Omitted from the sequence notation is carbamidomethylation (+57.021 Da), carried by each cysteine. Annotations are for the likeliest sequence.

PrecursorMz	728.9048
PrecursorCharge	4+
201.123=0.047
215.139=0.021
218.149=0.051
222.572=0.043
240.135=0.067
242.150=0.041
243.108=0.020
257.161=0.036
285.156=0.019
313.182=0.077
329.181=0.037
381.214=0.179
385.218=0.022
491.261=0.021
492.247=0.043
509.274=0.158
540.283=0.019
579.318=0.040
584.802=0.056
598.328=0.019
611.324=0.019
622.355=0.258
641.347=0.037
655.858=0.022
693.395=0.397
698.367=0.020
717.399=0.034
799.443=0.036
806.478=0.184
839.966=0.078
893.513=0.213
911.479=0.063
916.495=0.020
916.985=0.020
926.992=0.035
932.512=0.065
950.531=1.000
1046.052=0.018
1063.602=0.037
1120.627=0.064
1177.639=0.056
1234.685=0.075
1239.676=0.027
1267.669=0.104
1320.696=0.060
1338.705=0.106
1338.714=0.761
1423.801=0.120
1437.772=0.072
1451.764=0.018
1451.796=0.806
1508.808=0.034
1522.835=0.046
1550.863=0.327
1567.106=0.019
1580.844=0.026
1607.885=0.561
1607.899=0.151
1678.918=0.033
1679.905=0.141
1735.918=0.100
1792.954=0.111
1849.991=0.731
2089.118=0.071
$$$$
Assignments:
y2-NH3 201.12
y2 218.15
int. LQ 242.15
int. GAGG 243.11
int. VGAG 285.16
int. GSLA 329.18
y3 381.21
y4-H2O 491.26
y4-NH3 492.25
y4 509.27
b19+++ 579.32
b12++ 584.80
b20+++ 598.33
y5 622.36
y6 693.40
b15-H2O++ 717.40
b8 799.44
y7 806.48
b18++ 839.97
y8 893.51
b21-H2O++ 916.50
b21-NH3++ 916.99
y9-H2O 932.51
y9 950.53
y10 1063.60
y11 1120.63
y12 1177.64
y13 1234.69
a13 1239.68
b13 1267.67
b14-H2O 1320.70
b14 1338.71
a15 1423.80
b15 1451.80
b16 1550.86
b17 1607.89
b18 1678.92
b19 1735.92
b20 1792.95
b21 1849.99
b24-H2O 2089.12
Possible peptides:
* GLKESGARPGQSVAIVGAGGGLGSLALQYAK (very strong, 99%)
Modified residues: none
Molecular formula: C127H214N38O40
Bonds covered: 19 of 30
Protein match: alcohol dehydrogenase (BJF96_g4110, A0A2J8CIU0)
Protein positions: 164-194
Neutral mass: 2911.590 Da

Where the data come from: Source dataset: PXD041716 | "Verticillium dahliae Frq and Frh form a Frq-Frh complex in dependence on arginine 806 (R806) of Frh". Sample from Verticillium dahliae JR2. Experimental condition: strain: JR2; material: mycelium; medium: simulated xylem medium; time: 2 days; extract: GFP pull-down eluate. Peptides were produced with trypsin as the protease. Run on Q Exactive HF. Multiply charged fragments may be listed at their singly charged m/z, since the data were charge-deconvoluted.